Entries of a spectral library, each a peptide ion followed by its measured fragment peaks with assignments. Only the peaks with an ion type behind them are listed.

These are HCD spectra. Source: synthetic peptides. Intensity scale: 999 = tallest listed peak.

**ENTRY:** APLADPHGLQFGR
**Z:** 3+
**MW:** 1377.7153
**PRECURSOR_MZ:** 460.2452
# peak_mz,Relative intensity,Ion
120.081,67,Imm-F
141.102,89,a2
169.097,97,b2
183.148,15,int(PL-CO)
211.143,15,int(PL)
235.119,39,int(PH)
282.181,46,b3
300.154,12,int(LAD)
353.220,17,b4
397.208,191,int(PLAD)
404.215,16,y11 3+
404.551,19,y11 3+ M+1
407.719,66,y7 2+
436.566,410,y12 3+
456.246,999,y8 2+
468.245,291,b5
489.257,31,y4-H2O
513.760,28,y9 2+
549.278,149,y10 2+
605.820,357,y11 2+
654.346,80,y12 2+
654.846,84,y12 2+ M+1
677.375,73,y6
Chance of being right: 0.99